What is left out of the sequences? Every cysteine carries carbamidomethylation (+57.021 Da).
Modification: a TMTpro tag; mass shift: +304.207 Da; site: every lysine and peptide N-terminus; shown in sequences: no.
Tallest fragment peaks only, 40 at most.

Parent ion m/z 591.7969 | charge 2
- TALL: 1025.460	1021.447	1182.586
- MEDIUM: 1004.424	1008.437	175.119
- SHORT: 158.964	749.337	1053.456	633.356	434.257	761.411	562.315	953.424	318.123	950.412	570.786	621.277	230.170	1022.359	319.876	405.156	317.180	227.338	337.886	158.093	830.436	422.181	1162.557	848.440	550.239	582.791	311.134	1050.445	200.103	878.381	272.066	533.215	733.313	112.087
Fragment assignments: 175.119 [y1] | 422.181 [y3] | 550.239 [y4] | 621.277 [y5] | 749.337 [y6] | 434.257 [b1] | 562.315 [b2] | 633.356 [b3] | 761.411 [b4] | 848.440 [b5] | 158.093 [y1-NH3] | 318.123 [y2-NH3] | 405.156 [y3-NH3] | 533.215 [y4-NH3] | 830.436 [b5-H2O] | 582.791 [precursor-H2O^2] | 1182.586 [precursor] | 112.087 [Imm-R-NH3]
Likeliest peptide: EQAQSCR, probability 90%
Modified residues: only the fixed ones | Calculated mass: 1181.5784 Da | Mass error: +0.7 ppm | Backbone bonds with an ion: 6 of 6 | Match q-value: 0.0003

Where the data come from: The sample comes from Rattus norvegicus. The sample: material: hippocampus; time: aged (70 weeks old at start); tmt mix: ethanol gavage and water gavage rats; fraction: 8. Enzymatic digestion was performed using trypsin. The mass spectrometer was Q Exactive HF.